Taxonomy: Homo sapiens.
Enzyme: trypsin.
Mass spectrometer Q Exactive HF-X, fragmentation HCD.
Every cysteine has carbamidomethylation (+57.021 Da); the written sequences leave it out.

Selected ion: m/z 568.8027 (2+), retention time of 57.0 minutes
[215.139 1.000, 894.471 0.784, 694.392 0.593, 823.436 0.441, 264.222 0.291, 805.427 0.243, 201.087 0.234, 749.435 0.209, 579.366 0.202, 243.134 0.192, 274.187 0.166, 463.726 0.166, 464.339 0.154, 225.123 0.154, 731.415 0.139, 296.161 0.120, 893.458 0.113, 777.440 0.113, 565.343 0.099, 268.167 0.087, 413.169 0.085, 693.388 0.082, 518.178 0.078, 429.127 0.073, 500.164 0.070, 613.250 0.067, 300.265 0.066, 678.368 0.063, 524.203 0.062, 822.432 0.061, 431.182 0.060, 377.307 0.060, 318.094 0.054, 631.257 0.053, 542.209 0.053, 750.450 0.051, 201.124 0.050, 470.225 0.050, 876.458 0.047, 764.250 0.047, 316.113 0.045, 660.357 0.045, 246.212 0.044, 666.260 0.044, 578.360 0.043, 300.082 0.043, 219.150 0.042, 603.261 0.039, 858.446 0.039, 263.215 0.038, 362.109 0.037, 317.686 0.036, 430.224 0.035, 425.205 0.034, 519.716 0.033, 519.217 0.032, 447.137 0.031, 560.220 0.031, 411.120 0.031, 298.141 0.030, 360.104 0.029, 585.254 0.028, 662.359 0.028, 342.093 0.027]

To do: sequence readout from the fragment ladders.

Neutral precursor mass: 1135.591 Da, from m/z 568.8027 at charge 2+.

y ions in order from the C-terminus, measured from water plus a proton (19.018):
y 264.222: +245.204 = a gap, left open
y 377.307: +113.085 = L/I
y 464.339: +87.032 = S
y 579.366: +115.027 = D
y 694.392: +115.026 = D
y 823.436: +129.044 = E
y 894.471: +71.035 = A
Step from the final y ion to the whole peptide (MH+): 242.13 = perhaps E + L/I, or K + N (order unknown)

That gives {242.13}AEDDSL{245.204}; these steps do not settle the rest. Mass does not tell L from I, so L stands for either.

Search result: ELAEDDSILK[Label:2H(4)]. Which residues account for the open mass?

242.13 Da is EL, whose residues add up to 242.127.
245.204 Da is LK[Label:2H(4)], whose residues add up to 245.204.
Its calculated mass is 1135.591 Da, and the precursor gives 1135.591.

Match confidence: confident, 99%
Matched peaks: int(AE) at 201.087; int(SI) at 201.124; a2 at 215.139; b2-H2O at 225.123; b2 at 243.134; y2-H2O at 246.212; y2 at 264.222; b3-H2O at 296.161; int(DDS-H2O) at 300.082; int(AED) at 316.113; int(DDS) at 318.094; int(EDD-H2O) at 342.093; int(EDD) at 360.104; y3 at 377.307; b4-H2O at 425.205; int(EDDS) at 447.137; y4 at 464.339; y5 at 579.366; y6 at 694.392; y7-H2O at 805.427; y7 at 823.436; y8-H2O at 876.458; y8 at 894.471